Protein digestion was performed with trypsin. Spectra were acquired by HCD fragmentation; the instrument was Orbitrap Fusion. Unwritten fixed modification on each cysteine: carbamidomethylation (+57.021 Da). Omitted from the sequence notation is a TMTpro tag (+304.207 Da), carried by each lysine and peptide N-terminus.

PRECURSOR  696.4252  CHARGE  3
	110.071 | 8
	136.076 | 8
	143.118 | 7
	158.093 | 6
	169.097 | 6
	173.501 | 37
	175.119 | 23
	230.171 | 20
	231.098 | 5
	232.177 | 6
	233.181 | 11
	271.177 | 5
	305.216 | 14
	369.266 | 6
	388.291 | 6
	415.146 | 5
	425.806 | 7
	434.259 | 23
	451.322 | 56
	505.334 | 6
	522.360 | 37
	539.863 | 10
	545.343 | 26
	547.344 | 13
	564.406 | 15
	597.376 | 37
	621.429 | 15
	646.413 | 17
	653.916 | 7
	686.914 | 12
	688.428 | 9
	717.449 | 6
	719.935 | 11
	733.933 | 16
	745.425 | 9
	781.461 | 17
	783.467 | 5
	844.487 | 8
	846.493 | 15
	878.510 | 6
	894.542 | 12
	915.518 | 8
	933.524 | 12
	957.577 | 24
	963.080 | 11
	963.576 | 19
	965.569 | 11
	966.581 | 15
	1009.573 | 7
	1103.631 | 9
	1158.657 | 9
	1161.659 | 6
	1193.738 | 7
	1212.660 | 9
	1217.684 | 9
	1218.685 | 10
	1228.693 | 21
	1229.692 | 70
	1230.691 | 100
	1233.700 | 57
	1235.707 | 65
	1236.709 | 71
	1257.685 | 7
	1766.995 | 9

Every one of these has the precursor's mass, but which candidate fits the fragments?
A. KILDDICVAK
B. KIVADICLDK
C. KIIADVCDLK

Result: A, KILDDICVAK.

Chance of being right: 90%
Peak annotations:
m/z 305.216: tag ion
m/z 369.266: b1(2+)
m/z 425.806: b2(2+)
m/z 451.322: y1
m/z 505.334: y2-NH3
m/z 522.360: y2
m/z 539.863: b4(2+)
m/z 597.376: b5(2+)
m/z 621.429: y3
m/z 653.916: b6(2+)
m/z 733.933: b7(2+)
m/z 781.461: y4
m/z 783.467: b8(2+)
m/z 894.542: y5
m/z 1009.573: y6
m/z 1193.738: b5
Another precursor seems to contribute: ELVAESLGIR (2+, m/z 695.92): y1 175.119, y5 545.343, b2 547.344, b3 646.413, b4 717.449, y7 745.425, b5 846.493, b6 933.524, y9 957.577, b8 1103.631